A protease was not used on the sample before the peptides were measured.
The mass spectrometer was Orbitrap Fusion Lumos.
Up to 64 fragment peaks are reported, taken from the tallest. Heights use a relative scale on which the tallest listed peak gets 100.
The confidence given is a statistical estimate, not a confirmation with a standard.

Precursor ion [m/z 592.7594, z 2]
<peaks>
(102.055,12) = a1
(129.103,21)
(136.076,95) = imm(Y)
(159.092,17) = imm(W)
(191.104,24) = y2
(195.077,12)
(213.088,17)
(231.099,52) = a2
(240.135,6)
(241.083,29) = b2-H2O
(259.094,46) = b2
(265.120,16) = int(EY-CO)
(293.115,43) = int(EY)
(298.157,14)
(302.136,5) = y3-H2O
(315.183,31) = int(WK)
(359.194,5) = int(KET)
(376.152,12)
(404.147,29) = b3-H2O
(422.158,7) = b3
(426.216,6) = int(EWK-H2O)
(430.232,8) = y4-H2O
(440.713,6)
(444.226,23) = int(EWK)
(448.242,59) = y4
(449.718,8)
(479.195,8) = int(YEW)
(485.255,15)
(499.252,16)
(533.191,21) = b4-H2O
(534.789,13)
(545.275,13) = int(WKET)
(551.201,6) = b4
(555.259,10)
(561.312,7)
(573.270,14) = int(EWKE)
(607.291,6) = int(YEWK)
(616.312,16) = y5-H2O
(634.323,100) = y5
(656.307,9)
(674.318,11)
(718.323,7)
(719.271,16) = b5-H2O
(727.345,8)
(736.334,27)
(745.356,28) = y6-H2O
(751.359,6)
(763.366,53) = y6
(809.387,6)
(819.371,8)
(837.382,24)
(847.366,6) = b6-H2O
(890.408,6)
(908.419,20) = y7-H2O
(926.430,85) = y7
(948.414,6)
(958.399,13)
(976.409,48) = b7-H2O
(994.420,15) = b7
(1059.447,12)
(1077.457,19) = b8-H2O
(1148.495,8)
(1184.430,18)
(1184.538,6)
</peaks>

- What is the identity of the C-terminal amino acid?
  The residue is alanine (A).

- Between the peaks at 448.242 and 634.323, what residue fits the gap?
  A gap of 186.081 fits tryptophan (W), residue mass 186.079.

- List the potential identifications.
  EEYEWKETA
Assignment confidence: confident, 99%